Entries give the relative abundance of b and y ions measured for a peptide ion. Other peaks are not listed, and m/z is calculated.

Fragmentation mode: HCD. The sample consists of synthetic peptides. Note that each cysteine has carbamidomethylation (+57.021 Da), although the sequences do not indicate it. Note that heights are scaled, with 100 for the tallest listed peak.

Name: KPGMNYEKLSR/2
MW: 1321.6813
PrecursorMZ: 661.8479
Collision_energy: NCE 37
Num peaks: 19
175.119 25 y1
226.155 17 b2
262.151 10 y2
283.176 2 b3
375.235 12 y3
455.243 3 y7(2+)
503.330 30 y4
520.763 7 y8(2+)
528.260 2 b5
549.274 13 y9(2+)
597.800 48 y10(2+)
632.373 21 y5
795.436 26 y6
820.366 9 b7
909.479 36 y7
948.461 2 b8
1040.519 23 y8
1097.541 70 y9
1194.594 100 y10

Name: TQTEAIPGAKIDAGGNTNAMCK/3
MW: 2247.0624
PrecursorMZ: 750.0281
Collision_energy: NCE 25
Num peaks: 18
147.113 3 y1
230.114 29 b2
307.143 4 y2
331.161 4 b3
460.204 3 b4
531.241 7 b5
644.325 4 b6
690.324 3 y13(2+)
802.880 100 y16(2+)
859.422 13 y17(2+)
894.940 18 y18(2+)
952.398 5 y9
959.461 14 y19(2+)
1009.985 58 y20(2+)
1023.435 6 y10
1138.462 5 y11
1251.546 3 y12
1604.752 7 y16

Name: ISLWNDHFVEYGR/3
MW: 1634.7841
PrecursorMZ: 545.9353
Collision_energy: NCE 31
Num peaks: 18
175.119 7 y1
201.123 33 b2
232.140 6 y2
395.204 24 y3
454.225 17 y7(2+)
500.287 3 b4
511.738 10 y8(2+)
524.246 25 y4
568.760 36 y9(2+)
623.315 27 y5
661.799 90 y10(2+)
718.341 56 y11(2+)
761.857 100 y12(2+)
770.383 35 y6
907.442 23 y7
1022.469 16 y8
1136.512 27 y9
1322.591 8 y10

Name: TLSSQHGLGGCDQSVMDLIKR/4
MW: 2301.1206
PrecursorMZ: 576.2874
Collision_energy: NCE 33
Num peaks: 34
175.119 27 y1
215.139 44 b2
265.195 7 y4(2+)
302.171 2 b3
303.214 13 y2
322.708 4 y5(2+)
388.228 17 y6(2+)
416.298 16 y3
437.763 8 y7(2+)
481.279 6 y8(2+)
517.262 2 b5
529.382 31 y4
531.269 2 y14(3+)
545.308 5 y9(2+)
595.963 7 y16(3+)
602.821 4 y10(2+)
644.409 52 y5
654.321 2 b6
667.660 2 y18(3+)
682.837 2 y11(2+)
696.670 27 y19(3+)
711.342 4 b7
734.365 5 y20(3+)
739.858 16 y13(2+)
775.449 100 y6
796.400 8 y14(2+)
824.911 15 y15(2+)
874.518 33 y7
893.440 18 y16(2+)
938.469 2 b10
961.550 44 y8
1089.609 7 y9
1098.500 2 b11
1204.635 3 y10

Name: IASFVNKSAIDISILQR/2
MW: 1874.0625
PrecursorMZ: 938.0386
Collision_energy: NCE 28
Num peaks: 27
175.119 7 y1
185.128 6 b2
272.160 4 b3
303.178 4 y2
416.262 6 y3
419.229 6 b4
518.297 12 b5
529.346 4 y4
616.378 19 y5
632.340 12 b6
679.394 13 y12(2+)
728.928 11 y13(2+)
729.462 49 y6
760.435 12 b7
802.462 13 y14(2+)
844.489 28 y7
845.978 41 y15(2+)
847.467 16 b8
881.497 18 y16(2+)
918.504 22 b9
957.573 29 y8
1028.610 43 y9
1031.588 12 b10
1115.642 100 y10
1146.615 14 b11
1243.737 20 y11
1357.780 55 y12

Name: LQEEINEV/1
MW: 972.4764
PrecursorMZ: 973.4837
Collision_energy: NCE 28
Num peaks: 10
242.150 55 b2
247.129 3 y2
361.172 11 y3
371.193 40 b3
474.256 8 y4
500.235 100 b4
613.319 30 b5
727.362 12 b6
732.341 6 y6
856.405 27 b7